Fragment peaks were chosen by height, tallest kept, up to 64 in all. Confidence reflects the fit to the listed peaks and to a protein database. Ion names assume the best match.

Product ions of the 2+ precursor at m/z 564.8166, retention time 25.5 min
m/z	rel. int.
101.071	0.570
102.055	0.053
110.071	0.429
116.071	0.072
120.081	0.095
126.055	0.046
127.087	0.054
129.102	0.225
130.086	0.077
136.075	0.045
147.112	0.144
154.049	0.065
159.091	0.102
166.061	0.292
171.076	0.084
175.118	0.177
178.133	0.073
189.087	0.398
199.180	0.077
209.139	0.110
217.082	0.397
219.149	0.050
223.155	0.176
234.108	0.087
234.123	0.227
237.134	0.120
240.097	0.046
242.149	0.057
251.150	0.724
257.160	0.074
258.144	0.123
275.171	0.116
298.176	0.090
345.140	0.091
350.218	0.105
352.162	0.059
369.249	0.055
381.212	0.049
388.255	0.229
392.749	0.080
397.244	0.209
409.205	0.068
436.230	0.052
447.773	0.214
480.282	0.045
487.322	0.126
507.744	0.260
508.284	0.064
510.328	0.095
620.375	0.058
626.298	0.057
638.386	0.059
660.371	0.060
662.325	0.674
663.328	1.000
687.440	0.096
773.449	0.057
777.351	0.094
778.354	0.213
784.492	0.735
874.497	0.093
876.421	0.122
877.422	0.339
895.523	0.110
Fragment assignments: {"147.112": "y1 +K", "275.171": "y2 +Q", "388.255": "y3 +I", "487.322": "y4 +V", "687.440": "y6 +SL", "784.492": "y7 +P", "392.749": "y7++", "217.082": "b2 +SE", "345.140": "b3 +Q", "129.102": "y1-H2O", "130.086": "y1-NH3", "257.160": "y2-H2O", "258.144": "y2-NH3", "895.523": "y8-NH3", "447.773": "y8-H2O++", "189.087": "a2", "298.176": "int PSL", "397.244": "int PSLV", "510.328": "int PSLVI", "638.386": "int PSLVIQ", "101.071": "immonium Q", "102.055": "immonium E"}
Peptide: SEQPSLVIQK (confidence 0.99)
Monoisotopic mass: 1127.6186 Da
Share of listed intensity explained: 39%
Bond coverage: 7 of 9
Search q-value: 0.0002
Stretches of unproven order: S1-E2, S5-L6
Further peaks fit a co-eluting peptide: LHVDPENFR, 2+, precursor 563.79. Ions: y1 175.118, b2 251.150, b3 350.218, y3 436.230, y5 662.325, y6 777.351, y7 876.421

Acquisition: The peptides result from digestion with trypsin. The mass spectrometer used for acquisition was Q Exactive HF-X.